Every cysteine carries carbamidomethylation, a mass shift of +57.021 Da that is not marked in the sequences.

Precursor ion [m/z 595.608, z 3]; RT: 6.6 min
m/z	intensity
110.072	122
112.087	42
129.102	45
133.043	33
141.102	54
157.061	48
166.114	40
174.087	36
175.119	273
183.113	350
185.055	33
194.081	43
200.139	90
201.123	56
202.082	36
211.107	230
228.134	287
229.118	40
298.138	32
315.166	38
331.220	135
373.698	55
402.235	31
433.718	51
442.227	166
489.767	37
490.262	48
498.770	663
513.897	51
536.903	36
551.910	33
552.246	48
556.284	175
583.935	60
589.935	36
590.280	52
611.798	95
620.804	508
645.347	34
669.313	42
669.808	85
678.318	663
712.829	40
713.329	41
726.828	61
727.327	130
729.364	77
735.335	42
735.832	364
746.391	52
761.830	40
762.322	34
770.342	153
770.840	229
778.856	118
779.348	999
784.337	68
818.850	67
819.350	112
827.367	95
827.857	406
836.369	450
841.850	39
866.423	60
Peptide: LNSN[Deamidated]DEDIHTANERR
Estimated confidence: 0.99
PTMs: deamidation on N4
Formula: C70H113N25O30
Monoisotopic mass: 1783.8085 Da
Matched intensity: 81%
Bonds covered: 12 of 14
Source protein: Argininosuccinate lyase (ASL, P04424)
Protein's organism: Homo sapiens
Measured neutral mass: 1783.802 Da
Order not fixed by the main ion series: A11-E13
Fragment annotation: {"175.119": "y1 +R", "331.220": "y2 +R", "166.114": "y2++", "645.347": "y5 +ANE", "746.391": "y6 +T", "373.698": "y6++", "442.227": "y7++ +H", "498.770": "y8++ +I", "556.284": "y9++ +D", "620.804": "y10++ +E", "678.318": "y11++ +D", "735.832": "y12++ +N[Deamidated]", "779.348": "y13++ +S", "836.369": "y14++ +N", "228.134": "b2 +LN", "315.166": "b3 +S", "729.364": "y6-NH3", "866.423": "y7-NH3", "433.718": "y7-NH3++", "489.767": "y8-H2O++", "490.262": "y8-NH3++", "611.798": "y10-H2O++", "669.313": "y11-H2O++", "669.808": "y11-NH3++", "726.828": "y12-H2O++", "770.342": "y13-H2O++", "770.840": "y13-NH3++", "827.367": "y14-H2O++", "827.857": "y14-NH3++", "211.107": "b2-NH3", "298.138": "b3-NH3", "200.139": "a2", "589.935": "precursor-NH3+++", "174.087": "int NS-CO", "201.123": "int DI-CO", "202.082": "int NS", "229.118": "int DI", "110.072": "immonium H", "112.087": "immonium R-NH3"}

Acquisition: The sample was taken from Homo sapiens. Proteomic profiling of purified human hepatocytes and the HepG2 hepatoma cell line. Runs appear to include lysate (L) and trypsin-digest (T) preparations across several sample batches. Sample details: method: Q Exactive, LC-MS/MS. Digestion was done with trypsin. Dissociation method: HCD.